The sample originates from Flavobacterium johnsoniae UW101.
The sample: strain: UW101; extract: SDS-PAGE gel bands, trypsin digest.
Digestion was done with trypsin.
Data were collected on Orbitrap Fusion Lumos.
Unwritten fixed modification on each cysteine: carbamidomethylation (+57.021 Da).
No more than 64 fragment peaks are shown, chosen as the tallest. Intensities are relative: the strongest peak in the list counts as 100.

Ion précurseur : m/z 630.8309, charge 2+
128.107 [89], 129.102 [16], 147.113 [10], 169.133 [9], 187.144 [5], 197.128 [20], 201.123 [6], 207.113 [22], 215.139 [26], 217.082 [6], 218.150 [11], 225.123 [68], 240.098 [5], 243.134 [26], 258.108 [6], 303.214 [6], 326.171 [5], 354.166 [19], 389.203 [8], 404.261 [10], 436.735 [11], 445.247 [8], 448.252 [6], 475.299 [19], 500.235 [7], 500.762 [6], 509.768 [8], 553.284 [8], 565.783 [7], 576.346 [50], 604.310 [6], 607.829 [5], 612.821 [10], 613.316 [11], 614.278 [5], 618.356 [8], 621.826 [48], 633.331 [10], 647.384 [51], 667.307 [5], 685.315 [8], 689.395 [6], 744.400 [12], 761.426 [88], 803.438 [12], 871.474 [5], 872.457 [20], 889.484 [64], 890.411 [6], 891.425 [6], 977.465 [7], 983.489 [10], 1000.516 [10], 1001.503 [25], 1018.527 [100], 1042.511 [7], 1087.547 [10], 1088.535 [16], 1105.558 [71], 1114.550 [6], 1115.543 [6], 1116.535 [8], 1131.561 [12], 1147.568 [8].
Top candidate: (ac)-ISEQNATATRK
Confidence: medium, 80%
Lower-ranked matches: none in contention
Fragment matches:
147.113 → y1 +K
303.214 → y2 +R
404.261 → y3 +T
475.299 → y4 +A
576.346 → y5 +T
647.384 → y6 +A
761.426 → y7 +N
889.484 → y8 +Q
445.247 → y8 2+
1018.527 → y9 +E
509.768 → y9 2+
1105.558 → y10 +S
553.284 → y10 2+
243.134 → b2 +(ac)-IS
500.235 → b4 +EQ
614.278 → b5 +N
685.315 → b6 +A
1114.550 → b10
129.102 → y1-H2O
744.400 → y7-NH3
871.474 → y8-H2O
872.457 → y8-NH3
436.735 → y8-NH3 2+
1000.516 → y9-H2O
1001.503 → y9-NH3
500.762 → y9-H2O 2+
1087.547 → y10-H2O
1088.535 → y10-NH3
225.123 → b2-H2O
354.166 → b3-H2O
667.307 → b6-H2O
128.107 → a1
215.139 → a2
621.826 → p-H2O 2+
217.082 → SE internal
240.098 → EQ-H2O internal
258.108 → EQ internal